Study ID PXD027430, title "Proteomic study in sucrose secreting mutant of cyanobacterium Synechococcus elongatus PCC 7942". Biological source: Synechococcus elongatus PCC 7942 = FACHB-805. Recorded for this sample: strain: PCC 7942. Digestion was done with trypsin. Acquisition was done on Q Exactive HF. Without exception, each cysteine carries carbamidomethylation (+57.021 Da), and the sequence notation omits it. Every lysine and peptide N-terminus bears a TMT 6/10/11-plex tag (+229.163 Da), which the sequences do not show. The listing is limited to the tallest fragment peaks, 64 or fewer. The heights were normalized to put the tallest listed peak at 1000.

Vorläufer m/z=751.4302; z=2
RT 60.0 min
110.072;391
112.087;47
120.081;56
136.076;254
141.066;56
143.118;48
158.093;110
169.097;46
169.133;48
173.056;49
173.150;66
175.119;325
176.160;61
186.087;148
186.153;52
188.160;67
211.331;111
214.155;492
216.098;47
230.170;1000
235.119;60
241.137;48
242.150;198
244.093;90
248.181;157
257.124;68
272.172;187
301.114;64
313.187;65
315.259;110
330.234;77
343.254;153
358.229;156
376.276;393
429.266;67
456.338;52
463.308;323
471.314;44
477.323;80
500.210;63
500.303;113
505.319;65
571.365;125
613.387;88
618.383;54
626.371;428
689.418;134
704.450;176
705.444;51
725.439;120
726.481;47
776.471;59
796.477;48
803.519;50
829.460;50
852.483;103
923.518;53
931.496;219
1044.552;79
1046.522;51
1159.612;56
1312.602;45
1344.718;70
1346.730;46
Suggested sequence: LLDGSNTNILGR (confidence 0.99)
Modifications: only the fixed ones; Formula: C61[13C]4H113N18[15N]O21; Bonds covered: 6 of 11; Measured neutral mass: 1500.846 Da; Residues whose order the peaks leave open: G4-N6, T7-N8, I9-G11
Ion assignments:
112.087 → immonium R-NH3
158.093 → y1-NH3
175.119 → y1
230.170 → intact tag
315.259 → a1
343.254 → b1
456.338 → b2
571.365 → b3
829.460 → b6
931.496 → y9
1044.552 → b8
1046.522 → y10
1159.612 → y11